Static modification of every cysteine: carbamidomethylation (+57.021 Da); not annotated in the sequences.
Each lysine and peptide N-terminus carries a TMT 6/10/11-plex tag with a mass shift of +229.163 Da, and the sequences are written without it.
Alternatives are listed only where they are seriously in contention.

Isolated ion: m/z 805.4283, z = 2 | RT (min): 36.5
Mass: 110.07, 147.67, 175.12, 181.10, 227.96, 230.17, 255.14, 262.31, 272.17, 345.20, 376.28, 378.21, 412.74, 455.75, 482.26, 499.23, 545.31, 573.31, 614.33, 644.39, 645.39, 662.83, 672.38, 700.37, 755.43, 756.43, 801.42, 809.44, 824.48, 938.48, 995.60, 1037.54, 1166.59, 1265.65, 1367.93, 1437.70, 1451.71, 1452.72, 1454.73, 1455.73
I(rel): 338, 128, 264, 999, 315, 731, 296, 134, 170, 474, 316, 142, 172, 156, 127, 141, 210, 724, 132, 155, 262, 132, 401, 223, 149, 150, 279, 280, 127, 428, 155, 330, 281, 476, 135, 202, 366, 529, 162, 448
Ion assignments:
175.12 y1
272.17 y2
700.37 y6
801.42 y7
938.48 y8
1037.54 y9
1166.59 y10
1265.65 y11
345.20 b1
573.31 b3
672.38 b4
809.44 b5
455.75 b6 2+
255.14 y2-NH3
482.26 b7-H2O 2+
545.31 a3
110.07 imm(H)
230.17 cleaved tag
Proposed sequence: DVEVHTAQTQPR [near certain, 99%]
Modified residues: only the fixed ones | Elemental formula: C65[13C]4H113N20[15N]O23 | Monoisotopic mass: 1608.8423 Da | Share of listed intensity explained: 53% | Cleavages seen: 8 of 11 | Cleavage: one end was not made by the enzyme | Order not shown by the fragments: A7-Q10

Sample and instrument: Material from Drosophila melanogaster was analysed. The sample: material: embryos; time: 18-24 h after egg laying; extract: anti-HA immunoprecipitation; mixed conditions: BRWD3-HA IP and Oregon-R control IP, 3 replicates each. Peptides were produced with trypsin as the protease. Acquisition details: instrument Orbitrap Fusion, fragmentation HCD.